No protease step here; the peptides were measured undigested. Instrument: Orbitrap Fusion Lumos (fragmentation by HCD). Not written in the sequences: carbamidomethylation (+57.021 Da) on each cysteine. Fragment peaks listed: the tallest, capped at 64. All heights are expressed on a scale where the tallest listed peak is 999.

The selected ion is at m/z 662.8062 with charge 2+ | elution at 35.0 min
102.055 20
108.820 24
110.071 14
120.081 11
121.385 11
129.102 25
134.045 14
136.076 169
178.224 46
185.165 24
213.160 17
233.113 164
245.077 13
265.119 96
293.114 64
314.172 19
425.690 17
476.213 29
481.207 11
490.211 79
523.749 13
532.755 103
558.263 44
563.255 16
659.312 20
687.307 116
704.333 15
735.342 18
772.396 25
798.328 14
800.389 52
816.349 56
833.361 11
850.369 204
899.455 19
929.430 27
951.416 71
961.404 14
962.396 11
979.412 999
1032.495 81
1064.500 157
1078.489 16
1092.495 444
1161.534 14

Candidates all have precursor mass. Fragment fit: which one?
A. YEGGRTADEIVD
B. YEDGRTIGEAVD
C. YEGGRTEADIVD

Answer: A
A count of matched b and y ions gives 12 for A, 8 for B and 9 for C.

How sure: very high
Ion assignments: {"y1": 134.05, "y2": 233.11, "y10": 1032.50, "y11": 1161.53, "b2": 293.11, "b5": 563.26, "b7": 735.34, "b8": 850.37, "b8^2": 425.69, "b9": 979.41, "b9^2": 490.21, "b10": 1092.50, "b9-18": 961.40, "b9-18^2": 481.21, "a2": 265.12, "a9": 951.42, "a10": 1064.50, "IV-28 internal": 185.17, "IV internal": 213.16, "DE internal": 245.08, "immonium E": 102.06, "immonium Y": 136.08}